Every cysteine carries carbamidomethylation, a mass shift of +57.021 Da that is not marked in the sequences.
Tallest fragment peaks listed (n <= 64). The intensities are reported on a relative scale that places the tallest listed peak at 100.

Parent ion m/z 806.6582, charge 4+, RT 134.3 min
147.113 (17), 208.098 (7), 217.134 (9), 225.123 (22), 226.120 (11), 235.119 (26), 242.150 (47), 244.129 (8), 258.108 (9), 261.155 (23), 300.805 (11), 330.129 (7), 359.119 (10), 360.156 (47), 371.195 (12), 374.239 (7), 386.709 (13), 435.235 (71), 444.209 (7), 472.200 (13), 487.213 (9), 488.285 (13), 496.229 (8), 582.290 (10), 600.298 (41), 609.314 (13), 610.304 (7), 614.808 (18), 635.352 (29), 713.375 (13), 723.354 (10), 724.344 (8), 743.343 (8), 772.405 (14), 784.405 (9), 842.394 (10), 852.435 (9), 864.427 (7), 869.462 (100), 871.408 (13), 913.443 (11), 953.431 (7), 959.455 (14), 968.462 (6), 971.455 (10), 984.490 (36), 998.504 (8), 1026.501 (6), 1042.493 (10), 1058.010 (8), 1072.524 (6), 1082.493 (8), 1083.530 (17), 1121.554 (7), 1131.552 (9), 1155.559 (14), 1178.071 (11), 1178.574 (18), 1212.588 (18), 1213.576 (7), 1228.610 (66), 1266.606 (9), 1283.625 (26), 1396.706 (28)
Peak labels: 147.11 = y1 +K, 261.16 = y2 +N, 374.24 = y3 +I, 488.29 = y4 +N, 635.35 = y5 +F, 772.41 = y6 +H, 386.71 = y6++, 869.46 = y7 +P, 435.24 = y7++, 1131.55 = y9 +FD, 1228.61 = y10 +P, 614.81 = y10++, 242.15 = b2 +IQ, 371.20 = b3 +E, 984.49 = b8, 1212.59 = b10 +VE, 1283.63 = b11 +A, 1396.71 = b12 +I, 913.44 = b16++, 998.50 = b18++ +GL, 1178.07 = b21++ +PFD, 1026.50 = b27+++, 244.13 = y2-NH3, 852.44 = y7-NH3, 225.12 = b2-NH3, 1266.61 = b11-NH3, 235.12 = int(PH), 258.11 = int(QE), 330.13 = int(EEA), 359.12 = int(DEGG), 360.16 = int(PFD), 496.23 = int(PHFN), 609.31 = int(PHFNI), 723.35 = int(PHFNIN), 1178.57 = b21++ isotope
Putative peptide: IQEEAYHLVEAIKDEGGLPFDPHFNINK [confident, 99%]
Modified residues: none
Mass error: +1.6 ppm
Backbone bonds with an ion: 16 of 27
Measured neutral mass: 3222.604 Da
Residues the ladder does not order: I1-Q2, E4-L8, V9-E10, K13-G16, G17-L18, F20-D21

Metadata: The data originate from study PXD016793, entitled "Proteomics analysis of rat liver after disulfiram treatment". The sample originates from Rattus norvegicus. The study asks how long-term dietary disulfiram changes the liver proteome in relation to its anti-obesity effects. Male Sprague-Dawley rats were fed standard diet alone or supplemented with a low or high dose of disulfiram for 12 weeks (8 per group). Livers were analysed by label-free proteomics. Conditions of this sample: strain: Sprague-Dawley; material: liver; treatment: disulfiram; dose: 100 mg/kg body weight; medium: standard diet; time: 12 weeks. Peptides were produced with trypsin as the protease. Data were collected with HCD fragmentation on Q Exactive.